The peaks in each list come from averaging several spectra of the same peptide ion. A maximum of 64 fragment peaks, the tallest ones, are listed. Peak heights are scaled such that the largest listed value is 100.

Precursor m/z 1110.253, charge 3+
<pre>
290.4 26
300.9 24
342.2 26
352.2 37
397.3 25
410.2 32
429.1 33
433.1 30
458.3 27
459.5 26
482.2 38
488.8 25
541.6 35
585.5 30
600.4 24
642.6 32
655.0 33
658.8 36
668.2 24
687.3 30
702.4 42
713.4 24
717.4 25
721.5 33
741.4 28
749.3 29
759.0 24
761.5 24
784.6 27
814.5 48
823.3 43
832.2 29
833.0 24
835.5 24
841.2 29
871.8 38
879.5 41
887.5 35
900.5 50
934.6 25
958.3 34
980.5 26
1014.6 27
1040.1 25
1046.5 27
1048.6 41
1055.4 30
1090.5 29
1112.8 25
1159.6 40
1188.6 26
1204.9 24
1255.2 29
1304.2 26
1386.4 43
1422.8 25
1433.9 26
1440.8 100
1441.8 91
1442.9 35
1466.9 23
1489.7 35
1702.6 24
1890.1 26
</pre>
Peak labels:
* 900.5 = y9
* 1440.8 = y15
* 814.5 = y23+++
* 687.3 = b6
* 1433.9 = b12
* 717.4 = b12++
* 879.5 = b15-H2O++
* 1441.8 = y15 isotope
Peptide call: INTVMQMAFFHLTQILPGDSALAELQGAIAK
Match confidence: 60%
Other possibilities: -

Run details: Organism of origin: Escherichia coli. The method of fragmentation was HCD. Fragments were measured at unit resolution, so match them within 0.5 m/z.